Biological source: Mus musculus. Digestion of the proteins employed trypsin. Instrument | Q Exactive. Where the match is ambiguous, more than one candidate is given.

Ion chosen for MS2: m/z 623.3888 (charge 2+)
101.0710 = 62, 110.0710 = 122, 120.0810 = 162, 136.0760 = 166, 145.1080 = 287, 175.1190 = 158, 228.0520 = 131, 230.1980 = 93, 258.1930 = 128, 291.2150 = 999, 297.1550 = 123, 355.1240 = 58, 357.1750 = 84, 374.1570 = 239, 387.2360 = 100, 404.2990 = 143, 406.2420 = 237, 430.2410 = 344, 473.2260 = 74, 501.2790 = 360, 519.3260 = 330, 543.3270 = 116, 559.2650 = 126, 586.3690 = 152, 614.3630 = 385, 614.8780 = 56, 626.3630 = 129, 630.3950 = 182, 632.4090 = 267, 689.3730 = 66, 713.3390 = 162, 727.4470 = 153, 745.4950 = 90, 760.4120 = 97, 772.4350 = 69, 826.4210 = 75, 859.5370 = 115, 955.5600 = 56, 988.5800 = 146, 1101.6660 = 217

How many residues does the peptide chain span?
8 residues long.

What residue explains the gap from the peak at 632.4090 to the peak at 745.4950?
Gap: 113.0860 | Match: leucine or isoleucine (L/I) | Residue mass: 113.0841

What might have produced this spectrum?
  (itraq4)-LENLLLDK(itraq4), 0.99

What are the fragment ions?
145.1080 -> tag ion; 230.1980 -> a1; 258.1930 -> b1; 291.2150 -> y1; 357.1750 -> internal-ENL; 387.2360 -> b2; 406.2420 -> y2; 501.2790 -> b3; 519.3260 -> y3; 586.3690 -> a4; 614.3630 -> b4; 614.8780 -> prec-NH3(2+); 632.4090 -> y4; 727.4470 -> b5; 745.4950 -> y5; 859.5370 -> y6; 955.5600 -> b7; 988.5800 -> y7

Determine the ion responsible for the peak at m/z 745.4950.
m/z: 745.4950 | Ion: y5 | Description: the last 5 residues (LLLDK), charge 1+